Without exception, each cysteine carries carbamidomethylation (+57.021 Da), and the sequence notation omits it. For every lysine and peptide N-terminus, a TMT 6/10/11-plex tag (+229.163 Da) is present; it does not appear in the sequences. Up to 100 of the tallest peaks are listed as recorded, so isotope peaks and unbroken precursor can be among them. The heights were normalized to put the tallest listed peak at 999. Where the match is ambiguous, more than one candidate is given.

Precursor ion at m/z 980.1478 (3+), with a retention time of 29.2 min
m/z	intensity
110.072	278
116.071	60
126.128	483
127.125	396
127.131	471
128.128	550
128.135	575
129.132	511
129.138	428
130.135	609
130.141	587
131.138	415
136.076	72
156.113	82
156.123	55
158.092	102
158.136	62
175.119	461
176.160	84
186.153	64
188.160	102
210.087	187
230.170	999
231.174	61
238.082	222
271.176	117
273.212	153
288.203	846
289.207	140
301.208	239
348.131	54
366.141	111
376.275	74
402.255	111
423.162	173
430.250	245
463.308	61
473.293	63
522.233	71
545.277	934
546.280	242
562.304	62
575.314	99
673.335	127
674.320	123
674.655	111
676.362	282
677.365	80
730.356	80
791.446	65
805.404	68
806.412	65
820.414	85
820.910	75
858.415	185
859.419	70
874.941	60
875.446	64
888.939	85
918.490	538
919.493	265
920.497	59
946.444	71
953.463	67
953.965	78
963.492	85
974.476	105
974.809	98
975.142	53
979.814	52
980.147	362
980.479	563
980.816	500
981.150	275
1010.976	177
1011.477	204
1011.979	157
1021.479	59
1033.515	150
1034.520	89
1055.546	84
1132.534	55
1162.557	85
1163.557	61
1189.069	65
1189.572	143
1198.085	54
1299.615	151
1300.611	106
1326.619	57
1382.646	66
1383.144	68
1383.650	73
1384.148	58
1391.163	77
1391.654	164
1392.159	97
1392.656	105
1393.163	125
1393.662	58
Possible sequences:
1. AEDQGQYTCKHEDLETSAELR (confidence 99%)
Modified residues: only the fixed ones | Elemental formula: C117[13C]8H198N32[15N]2O45S | Calculated mass: 2937.4180 Da | Precursor mass error: +1.2 ppm | Matched intensity: 82% | Cleavages seen: 16 of 20 | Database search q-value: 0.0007 | Protein match: Titin (Ttn, A2ASS6) | Residues: 9696-9716 | Observed mass: 2937.422 Da | Stretches of unproven order: T8-K10, S17-E19
Labelled peaks: 175.119 (y1), 288.203 (y2), 575.314 (y5), 676.362 (y6), 805.404 (y7), 918.490 (y8), 1033.515 (y9), 1162.557 (y10), 1299.615 (y11), 301.208 (b1), 430.250 (b2), 545.277 (b3), 673.335 (b4), 730.356 (b5), 858.415 (b6), 1021.479 (b7), 820.414 (b10^2), 888.939 (b11^2), 953.463 (b12^2), 1010.976 (b13^2), 158.092 (y1-NH3), 271.176 (y2-NH3), 1189.069 (y18-NH3^2), 273.212 (a1), 402.255 (a2), 974.476 (parent-NH3^3), 980.147 (parent^3), 110.072 (Imm-H), 136.076 (Imm-Y), 230.170 (intact tag), 126.128 (reporter), 127.125 (reporter), 127.131 (reporter), 128.128 (reporter), 128.135 (reporter), 129.132 (reporter), 129.138 (reporter), 130.135 (reporter), 130.141 (reporter), 131.138 (reporter), 231.174 (intact tag iso1), 289.207 (y2 iso1), 546.280 (b3 iso1), 677.365 (y6 iso1), 806.412 (y7 iso1), 820.910 (b10^2 iso1), 859.419 (b6 iso1), 919.493 (y8 iso1), 920.497 (y8 iso2), 953.965 (b12^2 iso1), 974.809 (parent-NH3^3 iso1), 975.142 (parent-NH3^3 iso2), 980.479 (parent^3 iso1), 980.816 (parent^3 iso2), 981.150 (parent^3 iso3), 1011.477 (b13^2 iso1), 1011.979 (b13^2 iso2), 1034.520 (y9 iso1), 1163.557 (y10 iso1), 1189.572 (y18-NH3^2 iso1), 1300.611 (y11 iso1)

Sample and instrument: The sample is from Mus musculus. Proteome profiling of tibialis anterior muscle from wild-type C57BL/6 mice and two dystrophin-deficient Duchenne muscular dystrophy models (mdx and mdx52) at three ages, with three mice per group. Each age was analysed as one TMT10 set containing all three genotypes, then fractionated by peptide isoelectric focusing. Sample details: strain: C57BL/6 background; material: tibialis anterior muscle; health: mixed: healthy and Duchenne muscular dystrophy models; time: 80 weeks of age; multiplexed genotypes: wild type, mdx, mdx52 (3 mice each); fraction: IEF fraction 35. Peptides were produced with trypsin as the protease. For these measurements the instrument was Q Exactive and fragmentation was done by HCD.